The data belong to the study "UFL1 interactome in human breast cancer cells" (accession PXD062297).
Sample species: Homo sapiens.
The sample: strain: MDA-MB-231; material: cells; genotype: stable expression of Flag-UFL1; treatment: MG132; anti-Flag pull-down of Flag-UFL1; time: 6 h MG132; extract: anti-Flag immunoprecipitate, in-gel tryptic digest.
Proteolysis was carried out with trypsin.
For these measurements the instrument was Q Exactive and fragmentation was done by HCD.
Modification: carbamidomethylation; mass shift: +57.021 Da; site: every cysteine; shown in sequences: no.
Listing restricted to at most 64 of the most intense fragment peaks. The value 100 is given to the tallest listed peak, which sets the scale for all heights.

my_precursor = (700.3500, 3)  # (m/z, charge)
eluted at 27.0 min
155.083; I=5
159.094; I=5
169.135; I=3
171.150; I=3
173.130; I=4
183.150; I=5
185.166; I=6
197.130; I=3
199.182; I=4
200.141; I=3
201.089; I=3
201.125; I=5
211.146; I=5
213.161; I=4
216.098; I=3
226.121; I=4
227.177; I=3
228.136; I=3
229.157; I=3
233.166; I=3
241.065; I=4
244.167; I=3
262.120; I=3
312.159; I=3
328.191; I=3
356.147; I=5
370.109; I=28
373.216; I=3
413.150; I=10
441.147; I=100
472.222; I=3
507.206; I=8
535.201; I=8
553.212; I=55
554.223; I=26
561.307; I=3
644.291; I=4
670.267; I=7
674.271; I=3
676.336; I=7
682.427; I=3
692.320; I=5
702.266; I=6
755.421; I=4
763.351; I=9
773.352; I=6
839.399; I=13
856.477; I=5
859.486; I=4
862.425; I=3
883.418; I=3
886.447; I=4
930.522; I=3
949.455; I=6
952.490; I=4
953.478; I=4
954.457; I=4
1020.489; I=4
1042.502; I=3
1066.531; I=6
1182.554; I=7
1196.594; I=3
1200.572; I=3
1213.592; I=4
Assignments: b2-H2O (155.083); W immonium (159.094); y4 (561.307); b6 (674.271); y5 (676.336); b7 (773.352); y6 (839.399); b8 (886.447); y7 (952.490); y8 (1066.531); y9-NH3 (1196.594); y9 (1213.592)
Ranking:
1. ATEPQM[Oxidation]VLFNLYDDWLK (0.90)
Modified residues: oxidation on M6; Precursor mass error: +9.5 ppm; Bond coverage: 8 of 16; Protein match: Pre-mRNA-processing-splicing factor 8 (PRPF8, Q6P2Q9); Residues: 1909-1925; Protein's organism: Homo sapiens; Observed mass: 2098.028 Da; Order not shown by the fragments: A1-M6, D14-K17